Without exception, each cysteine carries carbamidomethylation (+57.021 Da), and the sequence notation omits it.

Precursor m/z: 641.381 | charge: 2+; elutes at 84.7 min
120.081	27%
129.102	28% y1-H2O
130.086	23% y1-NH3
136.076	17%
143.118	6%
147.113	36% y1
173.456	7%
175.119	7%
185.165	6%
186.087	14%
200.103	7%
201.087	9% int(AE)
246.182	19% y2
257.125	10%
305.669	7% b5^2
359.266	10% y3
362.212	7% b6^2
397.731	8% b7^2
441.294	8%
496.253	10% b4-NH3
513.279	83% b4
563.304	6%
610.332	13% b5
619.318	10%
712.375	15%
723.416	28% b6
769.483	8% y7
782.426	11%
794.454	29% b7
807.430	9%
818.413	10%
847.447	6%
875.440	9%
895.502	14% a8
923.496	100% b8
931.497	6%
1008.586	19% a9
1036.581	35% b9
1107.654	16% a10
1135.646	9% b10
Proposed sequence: RIQDPLAELVK - very strong, 99%
Modifications: none; Molecular formula: C57H100N16O17; Calculated monoisotopic mass: 1280.7452 Da; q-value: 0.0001; Protein match: Tex-like protein N-terminal domain protein (HMPREF0397_1448, D5RE13)

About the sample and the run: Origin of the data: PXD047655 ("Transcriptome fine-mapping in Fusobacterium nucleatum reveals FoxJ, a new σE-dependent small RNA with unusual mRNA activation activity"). The material is from Fusobacterium nucleatum subsp. nucleatum ATCC 23726. Conditions of this sample: strain: ATCC 23726; material: cells; genome: NZ_CP028109.1. Peptides were produced with trypsin as the protease. Fragmentation by HCD; spectra measured on Orbitrap Fusion.